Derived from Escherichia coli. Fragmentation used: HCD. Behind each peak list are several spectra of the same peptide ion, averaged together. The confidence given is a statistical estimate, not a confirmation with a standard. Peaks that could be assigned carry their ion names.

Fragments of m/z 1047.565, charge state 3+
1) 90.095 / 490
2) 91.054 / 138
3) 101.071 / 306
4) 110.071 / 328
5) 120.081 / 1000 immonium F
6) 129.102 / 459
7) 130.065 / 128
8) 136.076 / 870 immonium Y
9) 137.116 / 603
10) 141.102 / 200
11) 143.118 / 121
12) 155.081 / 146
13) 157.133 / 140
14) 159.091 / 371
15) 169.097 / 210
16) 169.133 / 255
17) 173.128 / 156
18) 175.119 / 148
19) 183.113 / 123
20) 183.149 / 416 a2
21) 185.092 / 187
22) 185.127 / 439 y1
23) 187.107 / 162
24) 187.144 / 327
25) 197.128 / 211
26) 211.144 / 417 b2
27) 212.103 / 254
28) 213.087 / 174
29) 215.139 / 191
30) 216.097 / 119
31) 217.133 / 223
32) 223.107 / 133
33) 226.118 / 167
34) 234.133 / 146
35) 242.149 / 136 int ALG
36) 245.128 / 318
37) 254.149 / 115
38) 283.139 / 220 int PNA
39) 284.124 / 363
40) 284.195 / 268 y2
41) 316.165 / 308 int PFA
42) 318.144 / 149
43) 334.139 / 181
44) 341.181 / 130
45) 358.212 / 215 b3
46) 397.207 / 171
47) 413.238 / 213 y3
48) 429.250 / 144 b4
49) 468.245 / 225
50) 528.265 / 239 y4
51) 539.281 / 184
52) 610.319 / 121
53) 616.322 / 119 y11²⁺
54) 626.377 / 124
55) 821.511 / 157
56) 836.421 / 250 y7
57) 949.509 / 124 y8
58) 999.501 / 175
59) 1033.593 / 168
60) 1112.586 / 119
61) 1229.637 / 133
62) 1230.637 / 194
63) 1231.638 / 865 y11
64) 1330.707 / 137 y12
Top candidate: LPFAYAK(me2+8)DGISYTFSIVPNALGK(+8)DDEVR(+10)
Reliability: good
Modified residues: a heavy dimethyl label on K7, a heavy SILAC label on K23 and a heavy SILAC label on R28; Taxon: Escherichia coli